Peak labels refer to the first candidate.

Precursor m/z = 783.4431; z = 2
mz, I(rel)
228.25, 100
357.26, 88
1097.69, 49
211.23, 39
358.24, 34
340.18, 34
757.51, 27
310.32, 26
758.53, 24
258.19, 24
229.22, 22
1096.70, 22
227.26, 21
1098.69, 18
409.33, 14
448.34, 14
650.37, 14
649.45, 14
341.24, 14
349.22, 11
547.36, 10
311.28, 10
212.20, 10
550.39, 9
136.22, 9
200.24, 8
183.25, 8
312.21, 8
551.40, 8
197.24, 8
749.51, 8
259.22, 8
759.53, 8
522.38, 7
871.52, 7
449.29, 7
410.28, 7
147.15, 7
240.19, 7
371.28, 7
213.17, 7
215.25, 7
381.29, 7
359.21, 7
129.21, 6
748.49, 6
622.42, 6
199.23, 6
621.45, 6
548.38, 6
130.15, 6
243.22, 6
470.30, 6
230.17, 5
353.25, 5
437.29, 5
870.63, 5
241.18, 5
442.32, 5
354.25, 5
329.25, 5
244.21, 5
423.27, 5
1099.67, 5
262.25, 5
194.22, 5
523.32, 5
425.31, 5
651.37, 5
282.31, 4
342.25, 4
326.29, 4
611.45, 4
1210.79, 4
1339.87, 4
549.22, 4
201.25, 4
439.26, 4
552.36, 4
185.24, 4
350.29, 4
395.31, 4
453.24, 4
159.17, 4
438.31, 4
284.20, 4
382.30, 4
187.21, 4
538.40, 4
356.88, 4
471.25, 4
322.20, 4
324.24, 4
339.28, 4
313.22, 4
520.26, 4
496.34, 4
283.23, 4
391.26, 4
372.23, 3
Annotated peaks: 129.21 = y1-H2O+, 147.15 = y1+, 200.24 = a2+, 211.23 = b2-NH3+, 228.25 = b2+, 262.25 = y2+, 329.25 = a3+, 339.28 = b3-H2O+, 340.18 = b3-NH3+, 349.22 = y3+, 357.26 = b3+, 442.32 = a4+, 448.34 = y4+, 453.24 = b4-NH3+, 470.30 = b4+, 547.36 = y5+, 550.39 = b5-NH3+, 757.51 = y7+, 870.63 = y8+, 1096.70 = y10+
First choice: VQEIPELPLVVSDK - 0.99
PTMs: none
Calculated monoisotopic mass: 1564.8712 Da
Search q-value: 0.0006
Species: Apis mellifera
Observed mass: 1564.872 Da

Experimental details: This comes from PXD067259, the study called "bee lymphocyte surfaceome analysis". Taxon: Apis mellifera. Experimental condition: material: hemocytes; extract: cell-surface tryptic shaving peptides. Proteolytic enzyme: trypsin. The instrument was Orbitrap Exploris 240, and the fragmentation method was HCD. Fragment tolerance: 0.5 m/z.